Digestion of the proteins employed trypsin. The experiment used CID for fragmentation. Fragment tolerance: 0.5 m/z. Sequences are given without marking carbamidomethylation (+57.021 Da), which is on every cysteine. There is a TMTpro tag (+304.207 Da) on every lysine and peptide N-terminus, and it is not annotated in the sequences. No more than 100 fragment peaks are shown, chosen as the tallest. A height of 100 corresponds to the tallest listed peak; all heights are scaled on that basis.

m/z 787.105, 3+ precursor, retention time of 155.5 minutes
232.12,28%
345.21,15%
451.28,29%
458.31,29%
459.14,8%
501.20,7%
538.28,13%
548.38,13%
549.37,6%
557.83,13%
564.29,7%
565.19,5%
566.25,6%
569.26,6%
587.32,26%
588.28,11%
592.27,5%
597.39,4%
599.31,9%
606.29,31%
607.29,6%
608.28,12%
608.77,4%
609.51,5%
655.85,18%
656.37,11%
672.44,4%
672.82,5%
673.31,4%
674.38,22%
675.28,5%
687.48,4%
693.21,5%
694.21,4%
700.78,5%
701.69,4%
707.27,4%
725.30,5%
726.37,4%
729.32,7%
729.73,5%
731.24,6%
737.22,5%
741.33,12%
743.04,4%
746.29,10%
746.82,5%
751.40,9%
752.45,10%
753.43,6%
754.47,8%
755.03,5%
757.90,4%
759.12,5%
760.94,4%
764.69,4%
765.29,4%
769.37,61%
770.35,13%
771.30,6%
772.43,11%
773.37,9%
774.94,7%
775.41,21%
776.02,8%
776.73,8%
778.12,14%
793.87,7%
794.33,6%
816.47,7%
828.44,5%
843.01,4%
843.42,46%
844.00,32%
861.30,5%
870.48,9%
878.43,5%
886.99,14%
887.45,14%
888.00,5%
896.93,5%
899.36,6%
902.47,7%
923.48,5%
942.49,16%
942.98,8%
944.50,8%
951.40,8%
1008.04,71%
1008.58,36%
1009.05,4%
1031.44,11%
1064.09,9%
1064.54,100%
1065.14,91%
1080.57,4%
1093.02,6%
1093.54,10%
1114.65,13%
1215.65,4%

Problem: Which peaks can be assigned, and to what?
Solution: 232.12 (y2), 345.21 (y3), 458.31 (y4), 587.32 (y5), 674.38 (y6), 902.47 (y8), 1031.44 (y9), 772.43 (y14++), 606.29 (b3), 816.47 (b5), 944.50 (b6), 1114.65 (b8), 557.83 (b8++), 1215.65 (b9), 608.28 (b9++), 793.87 (b12++), 843.42 (b13++), 887.45 (b14++), 1008.04 (b16++), 1064.54 (b17++), 1093.54 (b18++), 599.31 (b9-H2O++), 655.85 (b10-H2O++), 942.49 (b15-H2O++), 459.14 (y4 13C), 607.29 (b3 13C), 675.28 (y6 13C)

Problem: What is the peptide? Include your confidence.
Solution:
1. DSVPIQGITLEEVSEIIGR	confident

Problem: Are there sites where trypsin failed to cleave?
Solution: No site was missed.

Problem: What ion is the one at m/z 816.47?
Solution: Assignment for m/z 816.47: b5, i.e. the first 5 residues (DSVPI), charge 1+.

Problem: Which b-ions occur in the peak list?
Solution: b3, b5, b6, b8, b9, b12, b13, b14, b16, b17 and b18.